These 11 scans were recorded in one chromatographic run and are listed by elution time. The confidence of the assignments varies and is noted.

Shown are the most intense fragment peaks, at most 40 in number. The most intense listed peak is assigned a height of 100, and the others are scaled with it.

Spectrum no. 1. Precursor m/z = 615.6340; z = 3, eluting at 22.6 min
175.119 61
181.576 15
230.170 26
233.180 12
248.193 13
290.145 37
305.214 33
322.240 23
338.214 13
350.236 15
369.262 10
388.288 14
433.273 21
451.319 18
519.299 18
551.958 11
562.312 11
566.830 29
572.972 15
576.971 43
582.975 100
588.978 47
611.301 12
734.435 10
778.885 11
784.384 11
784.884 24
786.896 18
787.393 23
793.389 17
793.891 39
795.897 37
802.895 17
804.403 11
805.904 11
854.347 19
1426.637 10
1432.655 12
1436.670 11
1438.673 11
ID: (tmtpro)-K(tmtpro)SS(ph)SSSSSEDR, probability 55% / (tmtpro)-K(tmtpro)S(ph)SSSSSSEDR, probability 20%
Localization is not certain.
Neutral mass: 1843.880 Da
Assigned peaks, assuming the first: y1 = 175.119 | y2 = 290.145 | whole tag = 305.214 | b1²⁺ = 369.262 | prec-H3PO4³⁺ = 582.975 | b10-H3PO4²⁺ = 786.896 | b10-H3PO4²⁺ iso1 = 787.393 | y8 = 854.347

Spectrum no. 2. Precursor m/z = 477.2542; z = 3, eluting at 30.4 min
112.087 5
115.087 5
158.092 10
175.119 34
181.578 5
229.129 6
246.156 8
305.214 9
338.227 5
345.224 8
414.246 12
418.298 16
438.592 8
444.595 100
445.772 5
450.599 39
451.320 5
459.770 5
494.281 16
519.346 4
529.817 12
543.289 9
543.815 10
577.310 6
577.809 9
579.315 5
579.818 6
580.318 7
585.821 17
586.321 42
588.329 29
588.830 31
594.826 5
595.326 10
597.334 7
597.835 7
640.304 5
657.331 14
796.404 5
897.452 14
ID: (tmtpro)-LTRNES(ph)VAR, probability 99%
Neutral mass: 1428.741 Da; Residues the ladder does not order: N4-E5
Assigned peaks: immonium R-NH3 = 112.087 | y1-NH3 = 158.092 | y1 = 175.119 | y2-NH3 = 229.129 | y2 = 246.156 | whole tag = 305.214 | b3²⁺ = 338.227 | y3 = 345.224 | y4-H3PO4 = 414.246 | b1 = 418.298 | prec-H3PO4³⁺ = 444.595 | b5²⁺ = 459.770 | b6-H3PO4²⁺ = 494.281 | b2 = 519.346 | y5-H3PO4 = 543.289 | b7-H3PO4²⁺ = 543.815 | y6-H3PO4 = 657.331

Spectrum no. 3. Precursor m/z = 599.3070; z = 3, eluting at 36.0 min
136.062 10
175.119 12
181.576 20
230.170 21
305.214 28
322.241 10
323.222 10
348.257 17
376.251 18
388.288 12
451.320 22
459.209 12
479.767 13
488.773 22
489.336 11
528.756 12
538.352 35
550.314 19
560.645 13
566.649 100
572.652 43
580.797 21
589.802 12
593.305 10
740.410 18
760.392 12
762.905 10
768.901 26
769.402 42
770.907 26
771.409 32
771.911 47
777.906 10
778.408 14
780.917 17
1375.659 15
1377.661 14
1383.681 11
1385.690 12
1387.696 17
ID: (tmtpro)-ALRS(ph)EDSDSK(tmtpro), probability 99%
Neutral mass: 1794.899 Da; Residues the ladder does not order: S4-D6, S7-D8
Assigned peaks: whole tag = 305.214 | b3²⁺ = 323.222 | a1 = 348.257 | b1 = 376.251 | y1 = 451.320 | b6-H3PO4²⁺ = 479.767 | b2 = 489.336 | b6²⁺ = 528.756 | y2 = 538.352 | prec-H3PO4³⁺ = 566.649 | b8-H3PO4²⁺ = 580.797 | prec-H2O³⁺ = 593.305 | y4 = 740.410

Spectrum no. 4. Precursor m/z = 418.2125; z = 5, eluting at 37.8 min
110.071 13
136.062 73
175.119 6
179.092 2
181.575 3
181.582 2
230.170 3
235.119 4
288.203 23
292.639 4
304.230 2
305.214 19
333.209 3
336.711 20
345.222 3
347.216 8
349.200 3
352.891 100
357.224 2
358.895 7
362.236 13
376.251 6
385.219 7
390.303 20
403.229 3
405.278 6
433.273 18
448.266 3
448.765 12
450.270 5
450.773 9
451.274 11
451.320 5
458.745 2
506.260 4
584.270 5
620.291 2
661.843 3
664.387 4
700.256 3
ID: (tmtpro)-GAPHTVS(ph)HEDIRDLR, probability 55% / (tmtpro)-GAPHT(ph)VSHEDIRDLR, probability 40%
Localization is not certain.
Neutral mass: 2086.026 Da
Assigned peaks, assuming the first: immonium H = 110.071 | y1 = 175.119 | y2 = 288.203 | whole tag = 305.214 | y5²⁺ = 336.711 | b1 = 362.236 | y3-H2O = 385.219 | y3 = 403.229 | a2 = 405.278 | b2 = 433.273 | y7²⁺ = 458.745 | y11-H3PO4²⁺ = 661.843

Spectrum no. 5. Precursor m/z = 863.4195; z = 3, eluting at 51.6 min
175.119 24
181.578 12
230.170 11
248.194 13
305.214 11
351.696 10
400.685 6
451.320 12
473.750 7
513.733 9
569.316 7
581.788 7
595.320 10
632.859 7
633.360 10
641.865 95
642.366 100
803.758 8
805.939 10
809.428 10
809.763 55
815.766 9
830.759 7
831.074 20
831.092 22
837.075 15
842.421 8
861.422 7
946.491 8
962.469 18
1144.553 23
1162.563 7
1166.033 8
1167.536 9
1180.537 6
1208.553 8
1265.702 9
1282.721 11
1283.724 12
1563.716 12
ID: (tmtpro)-SRS(ph)DVDM(ox)DPGSATAVLGPTRR, probability 35% / (tmtpro)-S(ph)RSDVDM(ox)DPGSATAVLGPTRR, probability 25%
Localization is not certain.
Neutral mass: 2587.237 Da
Assigned peaks, assuming the first: y1 = 175.119 | whole tag = 305.214 | b6-H3PO4²⁺ = 473.750 | b6-H2O²⁺ = 513.733 | y5-NH3 = 569.316 | y13-H2O²⁺ = 632.859 | y13-NH3²⁺ = 633.360 | y13²⁺ = 641.865 | y13²⁺ iso1 = 642.366 | prec-H3PO4³⁺ = 830.759 | b6-H3PO4 = 946.491 | b8-H3PO4 = 1208.553 | y13-NH3 = 1265.702 | y13 = 1282.721 | y13 iso1 = 1283.724

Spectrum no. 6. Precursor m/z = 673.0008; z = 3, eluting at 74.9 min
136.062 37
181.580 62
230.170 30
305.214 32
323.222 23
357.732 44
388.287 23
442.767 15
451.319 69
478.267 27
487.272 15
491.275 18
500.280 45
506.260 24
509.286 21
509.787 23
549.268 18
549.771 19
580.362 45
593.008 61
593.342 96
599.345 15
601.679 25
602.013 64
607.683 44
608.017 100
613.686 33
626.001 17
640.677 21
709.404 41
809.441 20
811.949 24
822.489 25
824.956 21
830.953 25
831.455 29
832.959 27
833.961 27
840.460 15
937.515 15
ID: (tmtpro)-RLAS(ph)TS(ph)DIEEK(tmtpro), probability 85% / (tmtpro)-RLAS(ph)T(ph)SDIEEK(tmtpro), probability 15%
Localization is not certain.
Neutral mass: 2015.981 Da; Residues the ladder does not order: R1-A3, S4-S6
Assigned peaks, assuming the first: whole tag = 305.214 | b3²⁺ = 323.222 | b4-H3PO4²⁺ = 357.732 | y1 = 451.319 | b7-H3PO4²⁺ = 549.268 | b7-H3PO4²⁺ iso1 = 549.771 | y2 = 580.362 | y3 = 709.404 | y4 = 822.489 | y5 = 937.515

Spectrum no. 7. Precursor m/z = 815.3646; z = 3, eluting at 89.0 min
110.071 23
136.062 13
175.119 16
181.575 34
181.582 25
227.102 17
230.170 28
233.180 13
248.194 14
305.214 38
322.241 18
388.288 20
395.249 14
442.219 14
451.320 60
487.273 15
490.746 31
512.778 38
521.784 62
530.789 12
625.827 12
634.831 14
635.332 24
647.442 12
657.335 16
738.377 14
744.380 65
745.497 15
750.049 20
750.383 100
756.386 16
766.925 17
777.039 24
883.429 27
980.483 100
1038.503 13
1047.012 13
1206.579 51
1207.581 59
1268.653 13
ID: (tmtpro)-RPTSASS(ph)S(ph)PEPPEFSTFR, probability 40% / (tmtpro)-RPTSAS(ph)SS(ph)PEPPEFSTFR, probability 20% / (tmtpro)-RPTS(ph)ASSS(ph)PEPPEFSTFR, probability 20% / (tmtpro)-RPT(ph)SASSS(ph)PEPPEFSTFR, probability 5%
Localization is not certain.
Neutral mass: 2443.072 Da
Assigned peaks, assuming the first: y1 = 175.119 | whole tag = 305.214 | y7²⁺ = 442.219 | b7-H3PO4²⁺ = 487.273 | y8²⁺ = 490.746 | y5 = 657.335 | y7 = 883.429 | y8 = 980.483 | y10 = 1206.579 | y10 iso1 = 1207.581

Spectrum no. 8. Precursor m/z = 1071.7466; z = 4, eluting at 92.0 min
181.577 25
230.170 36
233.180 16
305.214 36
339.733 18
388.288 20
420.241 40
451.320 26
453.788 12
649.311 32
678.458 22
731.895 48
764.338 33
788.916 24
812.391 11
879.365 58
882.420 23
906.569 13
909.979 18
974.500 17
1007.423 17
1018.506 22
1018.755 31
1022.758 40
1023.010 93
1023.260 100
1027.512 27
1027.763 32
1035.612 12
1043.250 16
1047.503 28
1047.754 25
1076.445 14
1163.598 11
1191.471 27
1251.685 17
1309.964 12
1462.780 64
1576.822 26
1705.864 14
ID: (tmtpro)-DNDDDQS(ph)DK(tmtpro)GTY(ph)TIELENPNSEEVEARK(tmtpro), probability 40% / (tmtpro)-DNDDDQS(ph)DK(tmtpro)GT(ph)YTIELENPNSEEVEARK(tmtpro), probability 30% / (tmtpro)-DNDDDQS(ph)DK(tmtpro)GTYT(ph)IELENPNSEEVEARK(tmtpro), probability 25%
Localization is not certain.
Neutral mass: 4282.957 Da
Assigned peaks, assuming the first: whole tag = 305.214 | y3²⁺ = 339.733 | b1 = 420.241 | y1 = 451.320 | y5²⁺ = 453.788 | b3 = 649.311 | y3 = 678.458 | y10²⁺ = 731.895 | b4 = 764.338 | y11²⁺ = 788.916 | b9-H3PO4²⁺ = 812.391 | b5 = 879.365 | y5 = 906.569 | y13²⁺ = 909.979 | y14²⁺ = 974.500 | b6 = 1007.423 | y6 = 1035.612 | b7-H3PO4 = 1076.445 | b8-H3PO4 = 1191.471 | y8 = 1251.685 | y10 = 1462.780 | y11 = 1576.822 | y12 = 1705.864

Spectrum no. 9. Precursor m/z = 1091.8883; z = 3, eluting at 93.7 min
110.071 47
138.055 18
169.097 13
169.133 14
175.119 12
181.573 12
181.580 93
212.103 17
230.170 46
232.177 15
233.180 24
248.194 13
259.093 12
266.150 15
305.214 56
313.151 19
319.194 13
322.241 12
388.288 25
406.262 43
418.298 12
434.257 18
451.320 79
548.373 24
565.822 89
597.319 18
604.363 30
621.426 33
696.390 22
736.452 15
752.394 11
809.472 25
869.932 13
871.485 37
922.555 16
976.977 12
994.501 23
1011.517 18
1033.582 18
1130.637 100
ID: (tmtpro)-TPTPST(ph)PGDTQPNTPAPVPPAEDGIK(tmtpro), probability 40% / (tmtpro)-TPTPS(ph)TPGDTQPNTPAPVPPAEDGIK(tmtpro), probability 40%
Localization is not certain.
Neutral mass: 3272.643 Da
Assigned peaks, assuming the first: int. PAP = 266.150 | whole tag = 305.214 | int. PNT = 313.151 | b1 = 406.262 | y1 = 451.320 | y8²⁺ = 565.822 | b3 = 604.363 | y3 = 621.426 | y4 = 736.452 | b6-H3PO4 = 871.485 | y7 = 1033.582 | y8 = 1130.637

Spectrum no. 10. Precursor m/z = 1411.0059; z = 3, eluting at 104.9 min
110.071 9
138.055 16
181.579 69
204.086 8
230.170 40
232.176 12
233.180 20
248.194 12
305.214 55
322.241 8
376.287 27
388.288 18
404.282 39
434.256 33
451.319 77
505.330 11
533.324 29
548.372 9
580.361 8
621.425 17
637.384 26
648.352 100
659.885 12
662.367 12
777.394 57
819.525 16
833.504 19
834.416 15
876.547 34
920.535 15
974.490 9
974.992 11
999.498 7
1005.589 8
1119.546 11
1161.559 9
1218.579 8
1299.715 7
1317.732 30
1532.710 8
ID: (tmtpro)-EVDPSTGELQS(ph)LQM(ox)PESEGPSSLDPSQEGPTGLK(tmtpro), probability 30% / (tmtpro)-EVDPSTGELQSLQM(ox)PESEGPSS(ph)LDPSQEGPTGLK(tmtpro), probability 20% / (tmtpro)-EVDPSTGELQSLQM(ox)PESEGPS(ph)SLDPSQEGPTGLK(tmtpro), probability 20% / (tmtpro)-EVDPSTGELQSLQM(ox)PES(ph)EGPSSLDPSQEGPTGLK(tmtpro), probability 15%
Localization is not certain.
Neutral mass: 4229.996 Da
Assigned peaks, assuming the first: whole tag = 305.214 | b1 = 434.256 | y1 = 451.319 | a2 = 505.330 | b2 = 533.324 | y3 = 621.425 | b3 = 648.352 | y5 = 819.525 | y6 = 876.547 | y7 = 1005.589 | b8 = 1119.546 | y10-H2O = 1299.715 | y10 = 1317.732

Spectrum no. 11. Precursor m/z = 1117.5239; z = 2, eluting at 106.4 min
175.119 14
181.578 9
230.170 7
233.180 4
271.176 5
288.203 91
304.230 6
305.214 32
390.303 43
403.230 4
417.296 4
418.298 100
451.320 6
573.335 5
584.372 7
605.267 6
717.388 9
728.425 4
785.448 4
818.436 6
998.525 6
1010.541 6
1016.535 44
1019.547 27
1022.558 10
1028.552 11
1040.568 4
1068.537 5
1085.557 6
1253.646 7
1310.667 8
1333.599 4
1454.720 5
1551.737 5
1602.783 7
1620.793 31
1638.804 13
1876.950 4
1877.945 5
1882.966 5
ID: (tmtpro)-LPS(ph)GSGPAS(ph)PTTGSAVDIR, probability 85% / (tmtpro)-LPSGS(ph)GPAS(ph)PTTGSAVDIR, probability 5% / (tmtpro)-LPS(ph)GSGPASPT(ph)TGSAVDIR, probability 5%
Localization is not certain.
Neutral mass: 2233.033 Da; Residues the ladder does not order: P2-S9, P10-T11, G13-S14, A15-V16
Assigned peaks, assuming the first: y1 = 175.119 | y2-NH3 = 271.176 | y2 = 288.203 | whole tag = 305.214 | a1 = 390.303 | y3 = 403.230 | b1 = 418.298 | y5 = 573.335 | b3-H3PO4 = 584.372 | y7 = 717.388 | b5-H3PO4 = 728.425 | b6-H3PO4 = 785.448 | y8 = 818.436 | y10-H2O = 998.525 | y10 = 1016.535 | prec-H3PO4²⁺ = 1068.537 | y11-H3PO4 = 1085.557 | y13-H3PO4 = 1253.646 | y14-H3PO4 = 1310.667 | y16-H3PO4 = 1454.720

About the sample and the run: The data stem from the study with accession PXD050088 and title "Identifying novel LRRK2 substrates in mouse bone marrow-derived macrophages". The sample material stems from Mus musculus. The study asks how the Parkinson's disease-linked LRRK2 G2019S variant, and a kinase-dead D1994A mutant, change LRRK2 substrate phosphorylation in mouse bone marrow-derived macrophages after lysosomal damage. Wild-type and mutant macrophages, untreated or treated with LLOMe, were compared by TMTpro 16-plex proteomics and phosphoproteomics with four replicates per condition. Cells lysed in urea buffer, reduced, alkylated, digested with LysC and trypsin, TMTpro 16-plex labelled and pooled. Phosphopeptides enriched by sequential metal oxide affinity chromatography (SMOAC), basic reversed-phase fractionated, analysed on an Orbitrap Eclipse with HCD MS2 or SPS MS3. Sample conditions: material: bone marrow-derived macrophages. Proteolytic enzyme: trypsin. The instrument was Orbitrap Eclipse, and the fragmentation method was HCD.